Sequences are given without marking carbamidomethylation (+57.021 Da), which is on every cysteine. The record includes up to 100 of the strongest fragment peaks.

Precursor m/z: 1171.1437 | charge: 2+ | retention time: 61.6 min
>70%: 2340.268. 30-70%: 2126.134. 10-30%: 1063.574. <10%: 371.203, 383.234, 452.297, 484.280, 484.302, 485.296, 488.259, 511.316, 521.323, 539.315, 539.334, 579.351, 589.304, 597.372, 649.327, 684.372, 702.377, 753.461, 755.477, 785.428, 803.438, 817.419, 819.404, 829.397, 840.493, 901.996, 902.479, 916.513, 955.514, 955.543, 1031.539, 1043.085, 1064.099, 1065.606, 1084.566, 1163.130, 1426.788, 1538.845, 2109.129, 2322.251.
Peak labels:
| m/z | ion |
|---|---|
| 371.20 | y3 +SHK |
| 484.28 | y4 +I |
| 597.37 | y5 +I |
| 753.46 | y7 +GV |
| 840.49 | y8 +S |
| 955.51 | y9 +N(+0.98) |
| 1084.57 | y10 +E |
| 2126.13 | y20 |
| 1063.57 | y20^2 |
| 383.23 | b4 |
| 539.32 | b6 +GV |
| 702.38 | b7 +Y |
| 803.44 | b8 +T |
| 916.51 | b9 +L |
| 579.35 | y5-18 |
| 2109.13 | y20-17 |
| 684.37 | b7-18 |
| 785.43 | b8-18 |
| 2340.27 | prec |
Proposed peptide: TLPAGVYTLNLLEN(+0.98)SGVIISHK selected as M+1, probability 55%; alternatively TLPAGVYTLNLLEDSGVIISHK selected as M+1, probability 20%; alternatively TLPAGVYTLN(+0.98)LLEN(+0.98)SGVIISHK, probability 5%; alternatively TLPAGVYTLN(+0.98)LLENSGVIISHK selected as M+1, probability 5%
Precursor neutral mass: 2340.273 Da (M+1 peak)

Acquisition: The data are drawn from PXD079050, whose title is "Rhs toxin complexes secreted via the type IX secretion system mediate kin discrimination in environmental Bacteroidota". Sample origin: Chryseobacterium nematophagum. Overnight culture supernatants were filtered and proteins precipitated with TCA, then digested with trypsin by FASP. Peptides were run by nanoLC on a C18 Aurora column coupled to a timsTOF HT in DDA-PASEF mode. Experimental condition: material: culture supernatant (secreted proteins); genotype: wild type; time: overnight culture; extract: TCA precipitation. Digest: trypsin. For these measurements the instrument was timsTOF HT.